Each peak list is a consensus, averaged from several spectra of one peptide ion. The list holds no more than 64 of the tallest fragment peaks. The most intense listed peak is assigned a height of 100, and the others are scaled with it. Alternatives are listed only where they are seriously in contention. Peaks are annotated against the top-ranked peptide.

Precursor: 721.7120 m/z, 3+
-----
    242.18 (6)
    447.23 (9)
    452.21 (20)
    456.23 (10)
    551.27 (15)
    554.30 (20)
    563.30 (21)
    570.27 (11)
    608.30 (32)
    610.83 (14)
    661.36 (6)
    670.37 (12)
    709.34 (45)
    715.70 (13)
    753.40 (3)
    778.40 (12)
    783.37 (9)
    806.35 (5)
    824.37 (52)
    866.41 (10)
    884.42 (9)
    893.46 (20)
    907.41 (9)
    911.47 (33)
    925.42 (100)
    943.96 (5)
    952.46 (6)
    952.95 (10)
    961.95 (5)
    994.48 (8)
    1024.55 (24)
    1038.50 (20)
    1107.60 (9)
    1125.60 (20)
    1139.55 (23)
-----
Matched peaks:
y4: 452.21
y6: 608.30
y7: 709.34
y8: 824.37
y9: 925.42
y10: 1038.50
y11: 1139.55
y11(2+): 570.27
b7: 753.40
b9: 911.47
b10: 1024.55
b11: 1125.60
b11(2+): 563.30
b13(2+): 670.37
b15(2+): 778.40
y8-H2O: 806.35
y9-H2O: 907.41
y19-H2O(2+): 952.46
y19-NH3(2+): 952.95
b9-H2O: 893.46
b9-H2O(2+): 447.23
b11-H2O: 1107.60
b11-H2O(2+): 554.30
b12-H2O(2+): 610.83
b13-H2O(2+): 661.36
parent-H2O(3+): 715.70
Likeliest peptide: IKPDLDAGTITITDTGVGM[Oxidation]TK
Chance of being right: 0.99
Alternatives: nothing close
Formula: C92H159N23O34S; Share of listed intensity explained: 88%; Bonds covered: 9 of 20

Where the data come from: The sample was prepared from Zea mays. For these spectra the fragmentation method was CID.